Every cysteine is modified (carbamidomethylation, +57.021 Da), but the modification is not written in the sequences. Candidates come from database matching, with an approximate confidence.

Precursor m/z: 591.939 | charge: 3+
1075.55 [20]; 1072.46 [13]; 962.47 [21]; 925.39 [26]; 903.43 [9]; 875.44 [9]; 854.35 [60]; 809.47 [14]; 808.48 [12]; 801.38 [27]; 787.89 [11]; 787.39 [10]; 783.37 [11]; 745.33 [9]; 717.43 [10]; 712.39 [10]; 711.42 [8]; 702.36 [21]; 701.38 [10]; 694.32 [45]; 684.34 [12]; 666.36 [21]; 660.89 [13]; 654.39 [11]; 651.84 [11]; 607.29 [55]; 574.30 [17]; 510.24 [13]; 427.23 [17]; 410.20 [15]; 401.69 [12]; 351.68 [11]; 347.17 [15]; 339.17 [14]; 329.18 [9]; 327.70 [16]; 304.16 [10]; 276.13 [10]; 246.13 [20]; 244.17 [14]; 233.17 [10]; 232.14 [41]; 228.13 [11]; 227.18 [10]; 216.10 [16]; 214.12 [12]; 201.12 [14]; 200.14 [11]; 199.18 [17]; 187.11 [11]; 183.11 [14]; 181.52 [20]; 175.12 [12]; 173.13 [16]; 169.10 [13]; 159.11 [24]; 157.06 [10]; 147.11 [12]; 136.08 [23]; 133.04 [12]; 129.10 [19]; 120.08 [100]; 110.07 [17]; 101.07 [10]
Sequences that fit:
1. QVQAFQFACSPYDGR (prob. 99%)
Molecular formula: C78H112N22O24S
Share of listed intensity explained: 50%
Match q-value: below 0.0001
Measured neutral mass: 1772.795 Da
Residues the ladder does not order: Q1-V2, Q3-A4
Fragment ions:
175.12  y1
232.14  y2
347.17  y3
510.24  y4
607.29  y5
694.32  y6
854.35  y7
925.39  y8
1072.46  y9
228.13  b2
427.23  b4
574.30  b5
702.36  b6
339.17  b3-NH3
410.20  b4-NH3
684.34  b6-H2O
903.43  b8-NH3
101.07  a1
200.14  a2
276.13  internal FQ
120.08  imm(F)
133.04  imm(C(cam))
136.08  imm(Y)

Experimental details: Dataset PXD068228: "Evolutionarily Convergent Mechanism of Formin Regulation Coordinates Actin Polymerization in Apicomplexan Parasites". This one is from Toxoplasma gondii ME49. The study asks how formin 1 (FRM1) in Toxoplasma gondii is positioned at the parasite apex and regulated during the switch from intracellular replication to motility. Proteins bound to beads, likely co-purifying with FRM1, were identified by mass spectrometry; this revealed a complex with a protein methyltransferase. Conditions of this sample: strain: ME49; extract: in-gel tryptic digest. Cleaved with trypsin. Measured on Orbitrap Eclipse.